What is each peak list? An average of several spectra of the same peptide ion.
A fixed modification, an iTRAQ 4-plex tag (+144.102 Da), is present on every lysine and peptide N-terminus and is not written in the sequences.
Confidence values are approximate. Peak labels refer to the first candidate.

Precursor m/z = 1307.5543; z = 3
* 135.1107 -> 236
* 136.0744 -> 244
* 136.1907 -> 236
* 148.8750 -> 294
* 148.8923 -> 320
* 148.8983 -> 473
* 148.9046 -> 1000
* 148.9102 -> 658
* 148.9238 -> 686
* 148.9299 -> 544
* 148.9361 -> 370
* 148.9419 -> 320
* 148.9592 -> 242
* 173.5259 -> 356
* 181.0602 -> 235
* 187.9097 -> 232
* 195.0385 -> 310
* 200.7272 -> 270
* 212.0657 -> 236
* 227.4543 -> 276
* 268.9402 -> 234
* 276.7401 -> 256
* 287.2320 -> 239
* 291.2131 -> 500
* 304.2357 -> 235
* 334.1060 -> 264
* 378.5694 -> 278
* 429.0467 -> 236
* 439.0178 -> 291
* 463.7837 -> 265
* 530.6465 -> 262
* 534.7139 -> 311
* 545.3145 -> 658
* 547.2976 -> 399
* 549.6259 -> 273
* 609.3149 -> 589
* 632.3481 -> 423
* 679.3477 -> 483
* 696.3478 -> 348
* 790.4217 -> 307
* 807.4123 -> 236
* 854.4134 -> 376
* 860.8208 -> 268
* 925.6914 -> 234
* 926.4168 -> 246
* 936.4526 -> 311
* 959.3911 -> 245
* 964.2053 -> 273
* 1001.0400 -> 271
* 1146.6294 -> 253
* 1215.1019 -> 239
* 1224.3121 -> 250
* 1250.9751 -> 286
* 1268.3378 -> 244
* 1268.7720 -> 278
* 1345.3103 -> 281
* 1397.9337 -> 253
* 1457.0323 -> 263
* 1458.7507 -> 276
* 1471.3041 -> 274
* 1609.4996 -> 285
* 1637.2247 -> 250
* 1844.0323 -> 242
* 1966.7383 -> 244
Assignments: 545.3145 (y4-CH4SO); 609.3149 (y4); 291.2131 (y1); 679.3477 (b5); 632.3481 (y5-CH4SO); 547.2976 (b4-H2O); 854.4134 (y7); 696.3478 (y5); 936.4526 (b7); 790.4217 (y7-CH4SO); 136.0744 (imm(Y)); 807.4123 (b6)
Assignment: LYGSNQEDETSTNNNM(+15.99)NNNYVNNEM(+15.99)GTSGNM(+15.99)K (confidence 0.60)

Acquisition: Material from Plasmodium falciparum was analysed. The fragmentation method was HCD.